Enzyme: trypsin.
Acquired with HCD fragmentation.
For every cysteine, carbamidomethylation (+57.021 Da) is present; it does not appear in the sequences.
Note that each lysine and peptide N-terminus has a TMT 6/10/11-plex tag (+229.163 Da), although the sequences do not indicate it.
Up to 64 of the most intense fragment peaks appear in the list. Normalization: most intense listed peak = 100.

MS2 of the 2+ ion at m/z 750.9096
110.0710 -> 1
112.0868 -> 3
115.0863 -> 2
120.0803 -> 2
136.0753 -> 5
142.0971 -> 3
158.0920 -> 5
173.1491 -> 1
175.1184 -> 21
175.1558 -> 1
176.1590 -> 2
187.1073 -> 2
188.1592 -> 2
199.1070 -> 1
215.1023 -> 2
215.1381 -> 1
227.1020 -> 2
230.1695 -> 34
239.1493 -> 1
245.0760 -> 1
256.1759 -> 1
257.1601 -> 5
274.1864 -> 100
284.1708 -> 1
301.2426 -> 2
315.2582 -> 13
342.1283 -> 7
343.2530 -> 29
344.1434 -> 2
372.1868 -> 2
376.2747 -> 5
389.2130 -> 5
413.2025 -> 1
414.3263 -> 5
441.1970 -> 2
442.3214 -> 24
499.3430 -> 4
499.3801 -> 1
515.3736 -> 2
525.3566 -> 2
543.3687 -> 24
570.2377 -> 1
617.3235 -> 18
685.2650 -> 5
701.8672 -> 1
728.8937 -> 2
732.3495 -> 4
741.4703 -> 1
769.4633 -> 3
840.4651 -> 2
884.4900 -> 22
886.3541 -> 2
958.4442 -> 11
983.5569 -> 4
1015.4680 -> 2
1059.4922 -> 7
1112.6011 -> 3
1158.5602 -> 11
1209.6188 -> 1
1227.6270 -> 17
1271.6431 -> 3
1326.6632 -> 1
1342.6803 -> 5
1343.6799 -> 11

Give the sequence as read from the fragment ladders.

Since the precursor at m/z 750.9096 has charge 2+, its neutral mass is 1499.805 Da.

y series, reading in from the C-terminus, initial value water plus a proton (19.018):
y1 175.1184: +156.1006 = R
y2 274.1864: +99.0680 = V
y3 389.2130: +115.0266 = D
y5 617.3235: +228.1105 = a mass that would fit D + L/I, or E + V, or M + P
y6 732.3495: +115.0260 = D
y8 958.4442: +226.0947 = a mass that would fit E + P
y9 1059.4922: +101.0480 = T
y10 1158.5602: +99.0680 = V
From the end of the y ladder to the whole peptide (MH+): 342.25 = L/I with the terminal +229.16

The b series is read from the N-terminus and starts from a proton (1.007):
b1 343.2530: +342.2457 = L/I with the terminal +229.16
b2 442.3214: +99.0684 = V
b3 543.3687: +101.0473 = T
b5 769.4633: +226.0946 = a mass that would fit E + P
b6 884.4900: +115.0267 = D
b7 983.5569: +99.0669 = V
b8 1112.6011: +129.0442 = E
b9 1227.6270: +115.0259 = D
Delta mass, final b ion to full peptide (MH+ minus water): 255.17 = a mass that would fit R + V

These steps get as far as LVT[226.0946 Da]DVEDVR, leaving the gaps open. Each L may be isoleucine.

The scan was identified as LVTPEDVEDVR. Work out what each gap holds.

226.0946: PE, 226.095 by calculation
Total: 1499.803 Da calculated, 1499.805 Da from the precursor.

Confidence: secure, 99%
Fragment annotation: 112.09 (imm(R-NH3)), 158.09 (y1-NH3), 175.12 (y1), 187.11 (int DV-CO), 199.11 (int TP), 215.10 (int DV), 227.10 (int PE), 230.17 (whole tag), 245.08 (int ED), 256.18 (y2-H2O), 257.16 (y2-NH3), 274.19 (y2), 315.26 (a1), 342.13 (int PED), 343.25 (b1), 344.14 (int EDV), 372.19 (y3-NH3), 389.21 (y3), 414.33 (a2), 441.20 (int PEDV), 442.32 (b2), 515.37 (a3), 525.36 (b3-H2O), 543.37 (b3), 570.24 (int PEDVE), 617.32 (y5), 685.27 (int PEDVED), 732.35 (y6), 741.47 (a5), 769.46 (b5), 884.49 (b6), 958.44 (y8), 983.56 (b7), 1059.49 (y9), 1112.60 (b8), 1158.56 (y10), 1209.62 (b9-H2O), 1227.63 (b9)